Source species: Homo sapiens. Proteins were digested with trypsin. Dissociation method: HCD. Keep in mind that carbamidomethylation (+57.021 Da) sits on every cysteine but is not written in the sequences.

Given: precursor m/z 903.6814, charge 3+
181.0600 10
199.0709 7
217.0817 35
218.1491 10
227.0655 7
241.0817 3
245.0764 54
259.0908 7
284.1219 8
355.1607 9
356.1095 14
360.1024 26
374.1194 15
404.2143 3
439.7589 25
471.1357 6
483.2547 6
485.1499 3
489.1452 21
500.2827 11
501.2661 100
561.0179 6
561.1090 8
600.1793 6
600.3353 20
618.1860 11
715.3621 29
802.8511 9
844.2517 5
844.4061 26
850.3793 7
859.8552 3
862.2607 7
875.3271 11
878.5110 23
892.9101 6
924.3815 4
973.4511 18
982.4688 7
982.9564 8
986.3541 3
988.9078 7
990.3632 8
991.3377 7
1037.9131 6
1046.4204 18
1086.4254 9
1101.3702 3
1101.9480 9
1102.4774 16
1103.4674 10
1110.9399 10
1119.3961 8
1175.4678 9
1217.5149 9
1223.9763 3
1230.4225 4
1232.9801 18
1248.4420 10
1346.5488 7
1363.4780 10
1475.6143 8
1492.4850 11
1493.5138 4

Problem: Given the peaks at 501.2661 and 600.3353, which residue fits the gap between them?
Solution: The match is valine (V): gap 99.0692, residue mass 99.0684.

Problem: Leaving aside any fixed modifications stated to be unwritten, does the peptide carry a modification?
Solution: Yes, it bears deamidation on Q21.

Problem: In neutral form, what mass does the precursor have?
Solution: Subtract 1.00728 from the m/z and multiply the result by 3: 2708.022 Da.

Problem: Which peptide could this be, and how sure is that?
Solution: DEDEEDEEDKEEDEEEDVPGQ(deam)AK [0.99]

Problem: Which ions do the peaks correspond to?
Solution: 217.08 -> a2, 218.15 -> y2, 227.07 -> b2-H2O, 241.08 -> int(EE-H2O), 245.08 -> b2, 259.09 -> int(EE), 284.12 -> int(PGQ(deam)), 355.16 -> int(PGQ(deam)A), 356.11 -> int(EDE-H2O), 360.10 -> b3, 374.12 -> int(EDE), 404.21 -> y4, 471.14 -> b4-H2O, 489.15 -> b4, 501.27 -> y5, 600.18 -> b5-H2O, 600.34 -> y6, 618.19 -> b5, 715.36 -> y7, 844.25 -> b7-H2O, 844.41 -> y8, 859.86 -> y15^2, 862.26 -> b7, 924.38 -> y16^2, 973.45 -> y9, 988.91 -> y17^2, 1037.91 -> y18-NH3^2, 1046.42 -> y18^2, 1101.95 -> y19-H2O^2, 1102.48 -> y10, 1110.94 -> y19^2, 1175.47 -> y20^2, 1217.51 -> y11, 1223.98 -> y21-H2O^2, 1232.98 -> y21^2, 1346.55 -> y12, 1363.48 -> b11, 1475.61 -> y13, 1492.49 -> b12

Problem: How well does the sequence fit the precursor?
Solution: The calculated m/z is 903.6774, so the error is +4.4 ppm.

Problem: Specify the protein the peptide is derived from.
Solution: Calreticulin (CALR, P27797), residues 392 to 414.